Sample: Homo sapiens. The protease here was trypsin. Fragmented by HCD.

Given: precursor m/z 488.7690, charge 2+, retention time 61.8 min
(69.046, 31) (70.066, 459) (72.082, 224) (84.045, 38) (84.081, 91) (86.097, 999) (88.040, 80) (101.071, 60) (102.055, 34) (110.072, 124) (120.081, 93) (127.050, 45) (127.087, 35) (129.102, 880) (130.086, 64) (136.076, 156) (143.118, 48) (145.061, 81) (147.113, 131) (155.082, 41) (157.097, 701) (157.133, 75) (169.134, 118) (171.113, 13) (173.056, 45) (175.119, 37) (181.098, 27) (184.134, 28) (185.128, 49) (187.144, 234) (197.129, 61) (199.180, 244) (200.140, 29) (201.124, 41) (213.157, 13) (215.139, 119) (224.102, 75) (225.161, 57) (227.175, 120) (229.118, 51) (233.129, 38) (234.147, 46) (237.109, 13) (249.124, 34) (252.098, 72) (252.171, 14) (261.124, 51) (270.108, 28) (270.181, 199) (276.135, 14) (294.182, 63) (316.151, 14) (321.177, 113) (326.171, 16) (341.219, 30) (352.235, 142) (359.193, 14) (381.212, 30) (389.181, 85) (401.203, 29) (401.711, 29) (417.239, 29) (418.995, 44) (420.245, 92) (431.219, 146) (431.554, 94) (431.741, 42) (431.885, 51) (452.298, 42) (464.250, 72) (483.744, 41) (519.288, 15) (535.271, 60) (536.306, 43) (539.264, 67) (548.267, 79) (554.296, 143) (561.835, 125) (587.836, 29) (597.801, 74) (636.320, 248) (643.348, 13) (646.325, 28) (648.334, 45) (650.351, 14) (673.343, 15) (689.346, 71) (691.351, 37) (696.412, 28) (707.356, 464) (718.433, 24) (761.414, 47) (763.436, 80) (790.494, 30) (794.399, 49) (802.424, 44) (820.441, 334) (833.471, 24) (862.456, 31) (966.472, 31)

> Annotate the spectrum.
147.11: y_1, 234.15: y_2, 321.18: y_3, 420.25: y_4, 535.27: y_5, 636.32: y_6, 707.36: y_7, 820.44: y_8, 157.10: b_1, 270.18: b_2, 341.22: b_3, 130.09: y_1-NH3, 689.35: y_7-H2O, 802.42: y_8-H2O, 252.17: b_2-H2O, 129.10: a_1, 157.13: internal LA-CO, 185.13: internal LA, 316.15: internal TDV, 401.20: internal LATD, 72.08: immonium V, 84.08: immonium K-NH3, 86.10: immonium L/I, 88.04: immonium D

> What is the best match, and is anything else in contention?
(carb)-ILATDVSSK
Estimated confidence: very high, 99%
Not ruled out: -